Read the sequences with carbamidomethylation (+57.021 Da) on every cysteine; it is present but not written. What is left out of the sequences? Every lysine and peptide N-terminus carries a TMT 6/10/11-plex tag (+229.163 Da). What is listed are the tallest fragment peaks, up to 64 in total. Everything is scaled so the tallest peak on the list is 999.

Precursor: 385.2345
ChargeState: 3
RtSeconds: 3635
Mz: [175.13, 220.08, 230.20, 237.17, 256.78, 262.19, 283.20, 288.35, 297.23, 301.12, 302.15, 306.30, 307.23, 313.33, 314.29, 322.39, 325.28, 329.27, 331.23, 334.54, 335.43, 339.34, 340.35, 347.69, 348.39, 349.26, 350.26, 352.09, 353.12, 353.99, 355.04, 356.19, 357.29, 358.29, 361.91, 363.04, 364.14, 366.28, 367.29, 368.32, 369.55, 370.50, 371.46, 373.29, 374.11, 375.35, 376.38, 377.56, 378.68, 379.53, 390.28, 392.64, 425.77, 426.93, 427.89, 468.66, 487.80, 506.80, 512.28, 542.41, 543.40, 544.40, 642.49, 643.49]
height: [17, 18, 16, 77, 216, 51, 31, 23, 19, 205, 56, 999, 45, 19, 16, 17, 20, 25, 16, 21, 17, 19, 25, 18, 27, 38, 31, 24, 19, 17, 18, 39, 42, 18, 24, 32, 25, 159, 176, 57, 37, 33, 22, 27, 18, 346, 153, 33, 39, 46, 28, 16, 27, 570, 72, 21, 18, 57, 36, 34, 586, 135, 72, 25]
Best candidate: VVDVHISR [0.99]
Modifications: only the fixed ones; Calculated mass: 1152.6818 Da; Precursor mass error: -0.1 ppm; Bond coverage: 5 of 7
Peaks accounted for: y4^2 (256.78), y2 (262.19), y5^2 (306.30), b1 (329.27), y3-18 (357.29), y3 (375.35), b5^2 (390.28), y4 (512.28), b3 (543.40), b3 isotope (544.40), b4 (642.49), b4 isotope (643.49)

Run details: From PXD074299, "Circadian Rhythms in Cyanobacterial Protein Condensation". Species: Synechococcus elongatus PCC 7942 = FACHB-805. Sample details: strain: PCC 7942; time: dawn; extract: soluble supernatant fraction. Proteins were subjected to digestion with trypsin. Mass spectrometer: Orbitrap Fusion Lumos. Fragmentation method: CID. The fragment scans are low resolution (about ±0.5 m/z).